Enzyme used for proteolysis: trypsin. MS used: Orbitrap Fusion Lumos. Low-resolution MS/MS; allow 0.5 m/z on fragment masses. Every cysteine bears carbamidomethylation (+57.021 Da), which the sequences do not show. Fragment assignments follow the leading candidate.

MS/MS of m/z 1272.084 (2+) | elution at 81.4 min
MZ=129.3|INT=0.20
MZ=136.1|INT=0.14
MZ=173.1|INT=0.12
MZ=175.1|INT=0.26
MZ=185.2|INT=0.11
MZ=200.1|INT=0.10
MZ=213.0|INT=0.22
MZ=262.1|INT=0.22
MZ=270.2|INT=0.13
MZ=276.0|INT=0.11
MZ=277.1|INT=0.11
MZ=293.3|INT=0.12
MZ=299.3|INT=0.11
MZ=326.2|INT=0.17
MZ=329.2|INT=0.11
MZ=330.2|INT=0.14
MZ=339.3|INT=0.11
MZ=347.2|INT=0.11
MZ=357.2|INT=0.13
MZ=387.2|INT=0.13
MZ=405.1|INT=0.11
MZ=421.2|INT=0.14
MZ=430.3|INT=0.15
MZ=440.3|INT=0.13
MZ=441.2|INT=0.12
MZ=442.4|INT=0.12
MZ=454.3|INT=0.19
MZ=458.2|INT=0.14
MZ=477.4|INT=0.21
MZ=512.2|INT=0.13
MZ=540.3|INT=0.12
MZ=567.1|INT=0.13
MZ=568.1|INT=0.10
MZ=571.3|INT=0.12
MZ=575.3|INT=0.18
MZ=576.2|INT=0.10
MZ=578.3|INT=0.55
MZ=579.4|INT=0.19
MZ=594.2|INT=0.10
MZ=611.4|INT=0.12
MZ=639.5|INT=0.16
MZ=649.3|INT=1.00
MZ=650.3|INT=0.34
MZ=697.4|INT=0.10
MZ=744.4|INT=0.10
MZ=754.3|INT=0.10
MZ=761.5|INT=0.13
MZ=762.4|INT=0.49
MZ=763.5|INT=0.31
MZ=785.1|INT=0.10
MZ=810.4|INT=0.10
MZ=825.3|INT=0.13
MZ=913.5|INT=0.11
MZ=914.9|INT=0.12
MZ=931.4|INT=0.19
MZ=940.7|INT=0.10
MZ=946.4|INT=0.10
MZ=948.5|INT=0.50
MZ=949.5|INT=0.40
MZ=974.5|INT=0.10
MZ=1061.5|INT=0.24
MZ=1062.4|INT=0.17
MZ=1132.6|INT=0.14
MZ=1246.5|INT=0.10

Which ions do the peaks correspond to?
175.1 → y1
262.1 → y2
477.4 → y4
578.3 → y5
649.3 → y6
762.4 → y7
948.5 → y8
1061.5 → y9
1132.6 → y10
1246.5 → y11
421.2 → b4
825.3 → b7
744.4 → y7-H2O
540.3 → a5
136.1 → imm. Y
579.4 → y5 isotope
650.3 → y6 isotope
763.5 → y7 isotope
1062.4 → y9 isotope

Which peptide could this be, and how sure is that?
GAYEM(+15.99)AWSQQENALWLATSQSR
Confidence: 99%
Alternatives: -

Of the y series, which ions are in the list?
y1, y2, y4, y5, y6, y7, y8, y9, y10 and y11.